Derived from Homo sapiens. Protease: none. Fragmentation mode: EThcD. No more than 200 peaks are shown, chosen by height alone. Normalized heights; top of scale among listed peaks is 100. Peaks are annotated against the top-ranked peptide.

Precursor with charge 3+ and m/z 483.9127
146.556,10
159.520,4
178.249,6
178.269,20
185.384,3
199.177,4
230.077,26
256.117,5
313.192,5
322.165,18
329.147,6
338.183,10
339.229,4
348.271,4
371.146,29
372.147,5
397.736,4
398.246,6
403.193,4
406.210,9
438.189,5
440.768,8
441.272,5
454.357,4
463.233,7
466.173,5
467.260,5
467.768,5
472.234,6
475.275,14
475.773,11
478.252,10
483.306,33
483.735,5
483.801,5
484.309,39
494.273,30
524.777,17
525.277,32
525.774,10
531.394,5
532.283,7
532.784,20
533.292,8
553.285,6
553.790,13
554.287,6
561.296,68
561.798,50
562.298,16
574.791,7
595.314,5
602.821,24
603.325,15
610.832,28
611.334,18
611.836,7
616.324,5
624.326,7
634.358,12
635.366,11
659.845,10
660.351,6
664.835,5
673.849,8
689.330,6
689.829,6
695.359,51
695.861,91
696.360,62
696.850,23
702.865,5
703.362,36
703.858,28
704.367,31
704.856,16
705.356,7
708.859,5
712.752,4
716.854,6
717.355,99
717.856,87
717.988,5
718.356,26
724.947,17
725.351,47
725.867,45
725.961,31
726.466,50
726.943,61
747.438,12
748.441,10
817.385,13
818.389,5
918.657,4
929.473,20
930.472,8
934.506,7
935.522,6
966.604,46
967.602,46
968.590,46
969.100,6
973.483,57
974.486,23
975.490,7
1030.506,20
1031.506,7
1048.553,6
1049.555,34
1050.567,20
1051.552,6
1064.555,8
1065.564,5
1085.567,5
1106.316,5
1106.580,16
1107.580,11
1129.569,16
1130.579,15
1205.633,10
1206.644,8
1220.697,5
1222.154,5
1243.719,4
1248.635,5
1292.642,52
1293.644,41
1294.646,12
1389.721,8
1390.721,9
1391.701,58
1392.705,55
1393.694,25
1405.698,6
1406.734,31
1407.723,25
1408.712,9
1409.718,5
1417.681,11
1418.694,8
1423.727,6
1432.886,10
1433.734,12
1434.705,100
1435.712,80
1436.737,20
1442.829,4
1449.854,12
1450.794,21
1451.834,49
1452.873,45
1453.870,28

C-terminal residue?
R (arginine).

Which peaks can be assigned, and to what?
b2 = 230.077, z2 = 322.165, b3 = 329.147, y2 = 338.183, c4 = 403.193, z7²⁺ = 467.260, y7²⁺ = 475.275, y7²⁺+i = 475.773, z4 = 478.252, y4 = 494.273, z8²⁺ = 524.777, y8²⁺ = 532.784, z9²⁺ = 553.285, y9²⁺ = 561.296, y9²⁺+i = 561.798, y9²⁺+2i = 562.298, z10²⁺ = 602.821, z10²⁺+i = 603.325, y10²⁺ = 610.832, y10²⁺+i = 611.334, y10²⁺+2i = 611.836, z5 = 634.358, z5+H = 635.366, z11²⁺ = 659.845, z11²⁺+i = 660.351, z6 = 747.438, z6+H = 748.441, c7 = 817.385, c7+i = 818.389, c8 = 973.483, c8+i = 974.486, c8+2i = 975.490, c9 = 1030.506, c9+i = 1031.506, z8 = 1048.553, z8+H = 1049.555, z8+H+i = 1050.567, y8 = 1064.555, y8+i = 1065.564, z9+H = 1106.580, z9+H+i = 1107.580, c10 = 1129.569, c10+i = 1130.579, c11 = 1292.642, c11+i = 1293.644, c11+2i = 1294.646

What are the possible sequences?
DNVGDWLRGVYR [almost certain]

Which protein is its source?
Mitochondrial import receptor subunit TOM6 homolog (TOMM6, Q96B49), residues 22 to 33.